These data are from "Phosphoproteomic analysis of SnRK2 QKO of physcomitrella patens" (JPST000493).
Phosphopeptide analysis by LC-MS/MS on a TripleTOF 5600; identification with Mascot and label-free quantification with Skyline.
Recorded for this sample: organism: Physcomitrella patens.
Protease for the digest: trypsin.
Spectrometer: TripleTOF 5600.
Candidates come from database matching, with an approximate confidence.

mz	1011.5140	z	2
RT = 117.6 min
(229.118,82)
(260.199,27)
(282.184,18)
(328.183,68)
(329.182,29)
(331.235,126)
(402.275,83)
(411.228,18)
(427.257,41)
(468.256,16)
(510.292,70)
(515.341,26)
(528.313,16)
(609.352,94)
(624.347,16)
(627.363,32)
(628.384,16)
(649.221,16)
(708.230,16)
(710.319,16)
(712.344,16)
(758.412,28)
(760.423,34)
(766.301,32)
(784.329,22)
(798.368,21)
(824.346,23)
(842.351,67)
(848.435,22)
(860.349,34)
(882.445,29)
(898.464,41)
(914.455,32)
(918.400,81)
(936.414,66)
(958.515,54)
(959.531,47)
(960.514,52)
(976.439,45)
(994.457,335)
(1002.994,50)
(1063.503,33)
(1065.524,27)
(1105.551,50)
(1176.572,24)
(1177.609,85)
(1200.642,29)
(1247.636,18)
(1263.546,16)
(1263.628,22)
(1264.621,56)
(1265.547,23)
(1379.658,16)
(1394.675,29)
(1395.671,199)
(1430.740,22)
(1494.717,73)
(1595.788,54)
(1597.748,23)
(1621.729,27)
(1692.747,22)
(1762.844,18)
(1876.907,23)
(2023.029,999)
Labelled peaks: y2+ (260.199), y3+ (331.235), y4+ (402.275), y12+ (1264.621), y13+ (1395.671), y14+ (1494.717), y15+ (1595.788), b2+ (229.118), b3+ (328.183), b4+ (427.257), b5+ (528.313), b6+ (627.363), b7+ (758.412), b10+ (1063.503), b17+ (1762.844), b5-H2O+ (510.292), b6-H2O+ (609.352), b9-H2O+ (898.464), precursor-NH3++ (1002.994)
First choice: DLVVTVMSAM(ox)GEEQ(deam)IAALK - 20%; else DLVVTVMSAM(ox)GEEQIAALK at M+1 - 10%